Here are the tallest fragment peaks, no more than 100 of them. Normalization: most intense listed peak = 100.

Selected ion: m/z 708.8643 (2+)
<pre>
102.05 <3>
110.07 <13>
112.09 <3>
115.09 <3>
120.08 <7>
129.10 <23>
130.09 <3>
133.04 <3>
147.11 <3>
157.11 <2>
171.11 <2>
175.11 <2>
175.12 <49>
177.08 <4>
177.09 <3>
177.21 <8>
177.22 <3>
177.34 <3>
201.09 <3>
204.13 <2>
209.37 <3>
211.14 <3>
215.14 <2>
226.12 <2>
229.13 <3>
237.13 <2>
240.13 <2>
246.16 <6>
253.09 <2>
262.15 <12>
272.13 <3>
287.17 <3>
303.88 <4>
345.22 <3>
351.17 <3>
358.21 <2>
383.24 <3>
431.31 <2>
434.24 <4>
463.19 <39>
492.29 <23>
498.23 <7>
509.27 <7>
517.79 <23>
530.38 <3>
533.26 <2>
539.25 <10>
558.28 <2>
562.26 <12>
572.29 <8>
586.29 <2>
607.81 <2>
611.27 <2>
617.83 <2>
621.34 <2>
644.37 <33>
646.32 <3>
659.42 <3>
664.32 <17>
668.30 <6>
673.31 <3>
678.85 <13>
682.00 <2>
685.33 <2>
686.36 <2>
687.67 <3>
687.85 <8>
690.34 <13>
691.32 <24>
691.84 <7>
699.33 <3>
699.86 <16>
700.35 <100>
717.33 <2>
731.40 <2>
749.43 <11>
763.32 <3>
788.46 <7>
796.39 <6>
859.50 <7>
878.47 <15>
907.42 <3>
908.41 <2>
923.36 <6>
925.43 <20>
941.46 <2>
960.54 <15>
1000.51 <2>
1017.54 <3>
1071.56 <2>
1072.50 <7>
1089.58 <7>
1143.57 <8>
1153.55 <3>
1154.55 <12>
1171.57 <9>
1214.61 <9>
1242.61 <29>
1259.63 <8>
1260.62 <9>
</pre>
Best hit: (pyro)-QAAEREKEFVAR 99%
Precursor mass error: -1.2 ppm
Share of listed intensity explained: 50%
Bond coverage: 9 of 11
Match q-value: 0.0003
Observed mass: 1415.714 Da
Peak identities:
- immonium E, 102.05
- immonium R-NH3, 112.09
- immonium F, 120.08
- y1-H2O+, 157.11
- internal VA, 171.11
- y1+, 175.12
- internal AE, 201.09
- a3+, 226.12
- y2-NH3+, 229.13
- y2+, 246.16
- y3+, 345.22
- y4+, 492.29
- y8-NH3++, 509.27
- y8++, 517.79
- b5+, 539.25
- b10++, 586.29
- y10++, 617.83
- y5+, 621.34
- b6+, 668.30
- parent-H2O++, 699.86
- parent-NH3++, 700.35
- y6+, 749.43
- b7+, 796.39
- y7+, 878.47
- b8-H2O+, 907.42
- b8-NH3+, 908.41
- b8+, 925.43
- y8-NH3+, 1017.54
- b9+, 1072.50
- a10+, 1143.57
- b10-NH3+, 1154.55
- b10+, 1171.57
- a11+, 1214.61
- b11+, 1242.61

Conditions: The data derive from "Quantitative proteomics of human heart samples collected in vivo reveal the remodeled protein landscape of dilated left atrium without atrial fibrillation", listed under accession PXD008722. Sampled organism(s): Homo sapiens. The sample: material: right atrium biopsy; clinical group: mitral valve regurgitation; fraction: 12. Protease: trypsin. The peptide ions were fragmented by HCD; the mass spectrometer was Q Exactive.